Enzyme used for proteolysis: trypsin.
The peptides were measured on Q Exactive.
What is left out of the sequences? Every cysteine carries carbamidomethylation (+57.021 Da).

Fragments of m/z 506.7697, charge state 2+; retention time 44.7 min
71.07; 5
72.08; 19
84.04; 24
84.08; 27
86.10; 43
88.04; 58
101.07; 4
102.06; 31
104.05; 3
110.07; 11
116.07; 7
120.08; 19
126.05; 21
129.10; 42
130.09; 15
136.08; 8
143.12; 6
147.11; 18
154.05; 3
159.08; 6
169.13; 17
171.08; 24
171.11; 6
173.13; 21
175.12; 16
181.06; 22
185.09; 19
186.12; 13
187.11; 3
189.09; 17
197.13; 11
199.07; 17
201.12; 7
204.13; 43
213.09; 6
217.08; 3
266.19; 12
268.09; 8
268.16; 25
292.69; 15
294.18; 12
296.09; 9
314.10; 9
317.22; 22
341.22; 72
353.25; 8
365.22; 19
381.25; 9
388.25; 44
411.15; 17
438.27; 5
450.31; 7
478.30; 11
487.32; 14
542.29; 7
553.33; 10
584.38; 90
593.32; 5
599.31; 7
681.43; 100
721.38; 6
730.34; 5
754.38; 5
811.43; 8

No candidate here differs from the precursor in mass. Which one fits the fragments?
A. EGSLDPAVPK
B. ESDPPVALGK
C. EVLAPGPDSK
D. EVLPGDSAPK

Choice B, ESDPPVALGK. Count of matched b and y ions: 1 for A, 10 for B, 1 for C and 1 for D.

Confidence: 99%
Fragment ions:
147.11 y1+
204.13 y2+
317.22 y3+
388.25 y4+
487.32 y5+
584.38 y6+
292.69 y6++
681.43 y7+
341.22 y7++
217.08 b2+
129.10 y1-H2O+
130.09 y1-NH3+
186.12 y2-H2O+
187.11 y2-NH3+
199.07 b2-H2O+
314.10 b3-H2O+
411.15 b4-H2O+
102.06 a1+
189.09 a2+
143.12 int. VA-CO
169.13 int. PV-CO
171.11 int. VA
185.09 int. DP-CO
197.13 int. PV
213.09 int. DP
268.16 int. PVA
294.18 int. PPV
365.22 int. PPVA
381.25 int. PVAL
438.27 int. PVALG
478.30 int. PPVAL
72.08 immonium V
84.04 immonium E-H2O
84.08 immonium K-NH3
86.10 immonium L/I
88.04 immonium D